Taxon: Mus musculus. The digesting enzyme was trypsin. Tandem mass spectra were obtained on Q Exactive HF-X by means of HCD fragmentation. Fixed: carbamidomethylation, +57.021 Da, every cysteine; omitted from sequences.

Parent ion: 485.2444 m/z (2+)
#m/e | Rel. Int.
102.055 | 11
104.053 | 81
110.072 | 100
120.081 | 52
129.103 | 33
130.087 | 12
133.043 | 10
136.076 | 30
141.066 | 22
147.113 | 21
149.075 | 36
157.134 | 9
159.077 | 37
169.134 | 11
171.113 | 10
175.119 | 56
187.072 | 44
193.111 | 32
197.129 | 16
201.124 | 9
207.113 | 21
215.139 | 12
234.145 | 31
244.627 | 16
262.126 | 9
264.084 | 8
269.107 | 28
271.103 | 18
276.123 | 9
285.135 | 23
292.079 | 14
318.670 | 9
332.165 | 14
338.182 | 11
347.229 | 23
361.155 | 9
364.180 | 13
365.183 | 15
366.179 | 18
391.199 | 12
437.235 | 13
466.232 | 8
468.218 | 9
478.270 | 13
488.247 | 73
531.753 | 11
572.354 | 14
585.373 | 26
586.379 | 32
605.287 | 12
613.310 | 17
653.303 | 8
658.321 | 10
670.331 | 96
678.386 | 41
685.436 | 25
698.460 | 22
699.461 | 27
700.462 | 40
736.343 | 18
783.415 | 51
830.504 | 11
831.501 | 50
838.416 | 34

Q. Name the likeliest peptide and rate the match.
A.
- GELGQFYR, probability 99%

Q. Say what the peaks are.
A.
immonium E 102.055
immonium F 120.081
immonium Y 136.076
a2 159.077
y1 175.119
b2 187.072
y2 338.182
y4 613.310
y5-NH3 653.303
y5 670.331
y6 783.415
Further peaks fit a co-eluting peptide: MCSLMLSK/2 at m/z 485.23, with y1 147.113, y2 234.145, b2 292.079, y3 347.229, y4 478.270, y6 678.386, y7 838.416